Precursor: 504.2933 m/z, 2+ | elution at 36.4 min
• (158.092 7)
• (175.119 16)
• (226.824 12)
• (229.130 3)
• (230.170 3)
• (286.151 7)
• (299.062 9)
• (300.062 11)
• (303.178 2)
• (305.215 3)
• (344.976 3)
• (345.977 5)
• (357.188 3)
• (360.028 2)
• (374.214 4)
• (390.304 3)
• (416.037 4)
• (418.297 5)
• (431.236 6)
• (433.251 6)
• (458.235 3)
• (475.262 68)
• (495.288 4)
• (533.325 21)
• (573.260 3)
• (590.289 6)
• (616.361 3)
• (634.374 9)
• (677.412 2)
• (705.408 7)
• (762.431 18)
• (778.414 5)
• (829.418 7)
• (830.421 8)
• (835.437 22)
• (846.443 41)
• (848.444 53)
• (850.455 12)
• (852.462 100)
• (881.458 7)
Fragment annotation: y1-NH3 = 158.09 | y1 = 175.12 | y2-NH3 = 229.13 | y3-NH3 = 286.15 | y3 = 303.18 | intact tag = 305.22 | y4-NH3 = 357.19 | y4 = 374.21 | a1 = 390.30 | b1 = 418.30 | y5-NH3 = 458.24 | y5 = 475.26 | precursor-H2O++ = 495.29 | b2 = 533.33 | y6-NH3 = 573.26 | y6 = 590.29 | b3-H2O = 616.36 | b3 = 634.37 | a4 = 677.41 | b4 = 705.41 | b5 = 762.43
Likeliest peptide: (+304.21)-LDTAGAR, probability 99%
Mods: a TMTpro tag on the N-terminus
Calculated mass: 1006.5732 Da
Intensity explained: 38%
Bond coverage: 6 of 6
Precursor neutral mass: 1006.572 Da
Residues the ladder does not order: none

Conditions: Digestion was done with trypsin. MS used: Orbitrap Fusion Lumos.